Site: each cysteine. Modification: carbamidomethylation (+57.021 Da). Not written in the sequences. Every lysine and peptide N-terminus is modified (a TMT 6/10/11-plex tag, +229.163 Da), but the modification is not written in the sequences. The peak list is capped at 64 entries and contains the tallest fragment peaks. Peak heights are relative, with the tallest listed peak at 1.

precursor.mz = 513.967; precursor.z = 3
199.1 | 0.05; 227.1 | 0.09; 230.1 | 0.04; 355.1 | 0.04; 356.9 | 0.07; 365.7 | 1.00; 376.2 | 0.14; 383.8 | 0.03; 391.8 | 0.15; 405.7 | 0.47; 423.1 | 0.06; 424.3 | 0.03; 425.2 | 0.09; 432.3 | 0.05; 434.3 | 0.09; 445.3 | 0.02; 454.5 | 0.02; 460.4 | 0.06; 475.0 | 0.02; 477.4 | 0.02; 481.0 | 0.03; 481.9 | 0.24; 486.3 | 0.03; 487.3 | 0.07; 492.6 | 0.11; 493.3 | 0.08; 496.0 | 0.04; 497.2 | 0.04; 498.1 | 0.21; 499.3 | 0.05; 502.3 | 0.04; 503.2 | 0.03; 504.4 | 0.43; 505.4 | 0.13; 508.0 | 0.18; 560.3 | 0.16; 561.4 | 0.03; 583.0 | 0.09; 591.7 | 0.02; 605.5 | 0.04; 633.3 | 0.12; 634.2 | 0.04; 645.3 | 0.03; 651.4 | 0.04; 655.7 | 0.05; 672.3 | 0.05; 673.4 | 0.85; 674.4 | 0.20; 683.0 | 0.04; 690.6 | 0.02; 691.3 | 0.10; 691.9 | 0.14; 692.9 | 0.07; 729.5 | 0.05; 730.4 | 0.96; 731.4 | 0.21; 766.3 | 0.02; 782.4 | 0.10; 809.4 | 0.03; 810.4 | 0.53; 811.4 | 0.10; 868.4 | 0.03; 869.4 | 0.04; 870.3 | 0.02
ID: TSAALHPEQK, 0.99
Modifications: only the fixed ones
Chemical formula: C62[13C]8H116N16[15N]2O20
Calculated monoisotopic mass: 1538.8822 Da
Share of listed intensity explained: 73%
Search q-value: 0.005
Protein: Activating signal cointegrator 1 complex subunit 2 (Ascc2, A0A8I6ANY1)
Protein positions: 23-32
Neutral mass: 1538.879 Da
Order taken from the database: S2-A4
Ions assigned:
mz,ion
365.7,y4^2+
376.2,y1
405.7,b6^2+
425.2,y5-H2O^2+
434.3,y5^2+
481.9,y6-H2O^2+
486.3,y2-H2O
487.3,y2-NH3
504.4,y2
505.4,y2 isotope
508.0,precursor-H2O^3+
560.3,b4
561.4,b4 isotope
583.0,b9^2+
605.5,y9^2+
633.3,y3
634.2,y3 isotope
673.4,b5
674.4,b5 isotope
730.4,y4
731.4,y4 isotope
810.4,b6
811.4,b6 isotope

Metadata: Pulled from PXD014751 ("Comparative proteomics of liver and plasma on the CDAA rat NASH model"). The specimen is from Rattus norvegicus. The sample: strain: Han Wistar (RjHan:WI); time: 12 weeks on diet; diet: CDAA and CSAA animals mixed in one TMT plex. The protein sample was treated with trypsin for digestion. Spectra from Orbitrap Fusion Lumos, fragmentation method CID. The fragment scans are low resolution (about ±0.5 m/z).